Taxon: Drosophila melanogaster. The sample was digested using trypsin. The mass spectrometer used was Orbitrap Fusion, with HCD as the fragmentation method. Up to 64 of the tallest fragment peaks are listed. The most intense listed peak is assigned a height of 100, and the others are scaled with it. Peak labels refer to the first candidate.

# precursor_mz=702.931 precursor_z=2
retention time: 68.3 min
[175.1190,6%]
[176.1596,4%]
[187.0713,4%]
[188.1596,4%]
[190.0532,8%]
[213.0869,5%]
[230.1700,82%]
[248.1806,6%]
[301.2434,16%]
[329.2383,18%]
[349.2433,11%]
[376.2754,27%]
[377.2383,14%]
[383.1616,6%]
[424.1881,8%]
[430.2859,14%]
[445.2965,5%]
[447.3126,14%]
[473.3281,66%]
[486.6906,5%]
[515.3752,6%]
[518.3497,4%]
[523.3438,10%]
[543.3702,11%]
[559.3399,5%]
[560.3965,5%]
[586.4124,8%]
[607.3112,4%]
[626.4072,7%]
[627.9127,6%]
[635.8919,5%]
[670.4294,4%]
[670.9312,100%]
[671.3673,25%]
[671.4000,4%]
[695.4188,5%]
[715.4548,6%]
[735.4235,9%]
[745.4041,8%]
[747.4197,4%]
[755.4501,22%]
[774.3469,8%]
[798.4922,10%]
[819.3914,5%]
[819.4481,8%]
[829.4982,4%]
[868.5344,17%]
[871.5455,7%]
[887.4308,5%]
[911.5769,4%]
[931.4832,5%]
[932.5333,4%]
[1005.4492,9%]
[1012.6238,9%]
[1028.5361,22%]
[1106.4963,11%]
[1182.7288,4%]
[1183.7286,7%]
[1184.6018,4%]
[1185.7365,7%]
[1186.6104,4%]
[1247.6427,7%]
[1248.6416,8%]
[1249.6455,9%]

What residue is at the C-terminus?
K, that is, lysine.

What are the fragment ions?
p-CH4SO++ (670.9312), cleaved tag (230.1700), y2+ (473.3281), y1+ (376.2754), b5-CH4SO+ (755.4501), b1+ (329.2383), b6-CH4SO+ (868.5344), a1+ (301.2434), b2+ (430.2859), b3+ (543.3702), y5-CH4SO+ (798.4922), y7-CH4SO+ (1012.6238), b5+ (819.4481), y3+ (586.4124), b4-CH4SO+ (626.4072), y4+ (715.4548), a3+ (515.3752), y6-CH4SO+ (911.5769), b6+ (932.5333)

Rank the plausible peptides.
(+229.16)-VTLM(+15.99)EIPK(+229.16) (high, 99%)

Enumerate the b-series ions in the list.
b1, b2, b3, b5 and b6.

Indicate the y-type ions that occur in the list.
y1, y2, y3 and y4.